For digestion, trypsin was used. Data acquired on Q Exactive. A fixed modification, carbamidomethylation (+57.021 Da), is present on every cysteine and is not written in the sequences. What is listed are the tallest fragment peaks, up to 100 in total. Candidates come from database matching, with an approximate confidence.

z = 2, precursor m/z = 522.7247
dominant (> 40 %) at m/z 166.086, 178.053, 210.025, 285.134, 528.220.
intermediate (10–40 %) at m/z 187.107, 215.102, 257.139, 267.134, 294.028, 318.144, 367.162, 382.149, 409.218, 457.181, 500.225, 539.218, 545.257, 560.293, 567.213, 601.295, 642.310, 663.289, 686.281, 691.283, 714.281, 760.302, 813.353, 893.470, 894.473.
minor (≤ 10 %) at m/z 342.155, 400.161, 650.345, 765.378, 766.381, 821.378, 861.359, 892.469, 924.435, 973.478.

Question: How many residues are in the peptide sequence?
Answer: 9 residues.

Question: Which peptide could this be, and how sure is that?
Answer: HFDGAYSTF [high, 99%]

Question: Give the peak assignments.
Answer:
y1 166.09
a2 257.14
y2 267.13
b2 285.13
b3-H2O 382.15
b3 400.16
b4 457.18
a5 500.23
b5 528.22
a6 663.29
b6 691.28
b8-H2O 861.36

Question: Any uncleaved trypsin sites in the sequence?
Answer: No site was missed.

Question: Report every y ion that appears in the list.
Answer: y1 and y2.